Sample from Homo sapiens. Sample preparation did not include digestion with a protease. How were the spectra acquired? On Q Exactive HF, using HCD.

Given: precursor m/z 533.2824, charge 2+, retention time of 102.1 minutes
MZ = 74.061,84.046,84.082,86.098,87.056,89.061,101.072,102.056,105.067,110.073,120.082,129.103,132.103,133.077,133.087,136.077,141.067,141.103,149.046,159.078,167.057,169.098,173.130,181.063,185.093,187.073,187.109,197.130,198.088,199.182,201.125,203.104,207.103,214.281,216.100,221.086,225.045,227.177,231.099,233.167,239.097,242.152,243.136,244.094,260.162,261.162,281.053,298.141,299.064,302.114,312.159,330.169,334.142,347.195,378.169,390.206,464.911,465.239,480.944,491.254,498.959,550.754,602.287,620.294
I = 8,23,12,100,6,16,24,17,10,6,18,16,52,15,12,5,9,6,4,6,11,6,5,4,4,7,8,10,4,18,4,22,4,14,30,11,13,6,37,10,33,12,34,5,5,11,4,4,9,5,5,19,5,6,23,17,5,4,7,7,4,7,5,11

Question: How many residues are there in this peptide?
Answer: 9 residues long.

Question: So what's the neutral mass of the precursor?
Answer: Neutral mass: 1064.550 Da; formula: (m/z − 1.00728) × 2.

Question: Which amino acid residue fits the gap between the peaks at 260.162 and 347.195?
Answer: Gap of 87.033 observed, consistent with residue mass 87.032 for serine (S).

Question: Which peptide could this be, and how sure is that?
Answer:
  TEFLEVSQL	98%

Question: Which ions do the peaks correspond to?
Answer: 74.061 = a1 | 84.046 = imm E-H2O | 86.098 = imm L/I | 101.072 = imm Q | 102.056 = imm E | 120.082 = imm F | 132.103 = y1 | 169.098 = int VS-H2O | 187.109 = int VS | 198.088 = int SQ-H2O | 203.104 = a2 | 216.100 = int SQ | 231.099 = b2 | 233.167 = int FL-CO | 242.152 = y2-H2O | 243.136 = y2-NH3 | 260.162 = y2 | 261.162 = int FL | 330.169 = y3-NH3 | 347.195 = y3 | 378.169 = b3 | 390.206 = int EFL | 491.254 = b4 | 602.287 = b5-H2O | 620.294 = b5

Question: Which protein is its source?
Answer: Phospholipase D2 (PLD2, O14939), residues 186 to 194.